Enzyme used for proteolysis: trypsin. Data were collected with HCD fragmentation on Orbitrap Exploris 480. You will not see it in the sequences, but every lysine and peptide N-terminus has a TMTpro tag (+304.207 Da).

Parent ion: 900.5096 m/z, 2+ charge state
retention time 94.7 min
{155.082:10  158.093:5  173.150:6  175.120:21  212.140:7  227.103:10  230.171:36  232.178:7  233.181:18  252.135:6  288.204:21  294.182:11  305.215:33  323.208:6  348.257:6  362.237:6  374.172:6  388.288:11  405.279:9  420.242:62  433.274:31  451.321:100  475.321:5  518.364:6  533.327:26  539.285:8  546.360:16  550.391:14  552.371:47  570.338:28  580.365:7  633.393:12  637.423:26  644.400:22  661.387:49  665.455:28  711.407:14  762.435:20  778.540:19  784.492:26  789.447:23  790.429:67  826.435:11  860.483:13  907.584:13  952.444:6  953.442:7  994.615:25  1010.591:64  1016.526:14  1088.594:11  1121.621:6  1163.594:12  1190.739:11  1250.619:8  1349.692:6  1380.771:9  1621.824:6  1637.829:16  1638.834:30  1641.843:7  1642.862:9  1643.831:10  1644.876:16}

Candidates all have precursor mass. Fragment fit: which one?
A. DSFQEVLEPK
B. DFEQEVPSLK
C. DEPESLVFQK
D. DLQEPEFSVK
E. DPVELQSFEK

D, namely DLQEPEFSVK. In terms of matched b and y ions, the counts are 4 for A, 5 for B, 4 for C, 14 for D and 5 for E.

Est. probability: 99%
Peak annotations:
ion	m/z
y1	451.321
b4	790.429
y6	1010.591
b1	420.242
b3	661.387
intact tag	305.215
y3	637.423
y4	784.492
b2	533.327
a4	762.435
b6	1016.526
y2	550.391
a3	633.393
b7	1163.594
int EP	227.103
y9	1380.771
b8	1250.619
y7-H2O	1121.621
int PEF	374.172
b9	1349.692